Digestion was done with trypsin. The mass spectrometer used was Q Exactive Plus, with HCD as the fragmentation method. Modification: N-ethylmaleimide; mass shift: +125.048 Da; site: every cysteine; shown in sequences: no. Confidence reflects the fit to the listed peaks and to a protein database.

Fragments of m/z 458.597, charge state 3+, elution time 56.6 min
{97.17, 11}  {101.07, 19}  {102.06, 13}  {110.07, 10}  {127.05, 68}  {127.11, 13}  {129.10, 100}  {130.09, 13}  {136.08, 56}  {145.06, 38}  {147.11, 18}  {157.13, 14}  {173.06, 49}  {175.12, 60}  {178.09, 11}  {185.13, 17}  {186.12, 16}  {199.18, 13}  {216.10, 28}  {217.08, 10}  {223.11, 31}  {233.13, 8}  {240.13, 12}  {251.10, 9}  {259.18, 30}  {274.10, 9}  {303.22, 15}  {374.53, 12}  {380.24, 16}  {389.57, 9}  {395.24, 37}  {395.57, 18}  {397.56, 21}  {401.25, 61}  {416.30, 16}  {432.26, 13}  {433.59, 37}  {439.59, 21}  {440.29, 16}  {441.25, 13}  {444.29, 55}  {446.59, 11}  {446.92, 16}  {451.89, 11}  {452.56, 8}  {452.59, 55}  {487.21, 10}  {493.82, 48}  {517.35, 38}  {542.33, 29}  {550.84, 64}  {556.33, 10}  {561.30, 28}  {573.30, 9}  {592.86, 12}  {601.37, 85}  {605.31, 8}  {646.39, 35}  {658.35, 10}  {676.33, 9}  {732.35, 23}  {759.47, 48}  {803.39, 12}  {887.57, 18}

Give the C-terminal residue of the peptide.
R, arginine.

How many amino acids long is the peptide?
Residue count: 12.

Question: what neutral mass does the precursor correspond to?
1372.769 Da, found by subtracting 1.00728 from the m/z and multiplying the difference by 3.

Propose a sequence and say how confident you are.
{"GDTNVKIETLKR": "very strong, 99%"}

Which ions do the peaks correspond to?
102.06 → immonium E
145.06 → a2
173.06 → b2
175.12 → y1
216.10 → int TN
217.08 → int DT
259.18 → y4^2
274.10 → b3
303.22 → y2
380.24 → y6^2
401.25 → y10^3
416.30 → y3
439.59 → y11^3
444.29 → y7^2
452.59 → parent-H2O^3
487.21 → b5
493.82 → y8^2
517.35 → y4
542.33 → y9-NH3^2
550.84 → y9^2
592.86 → y10-NH3^2
601.37 → y10^2
646.39 → y5
759.47 → y6
887.57 → y7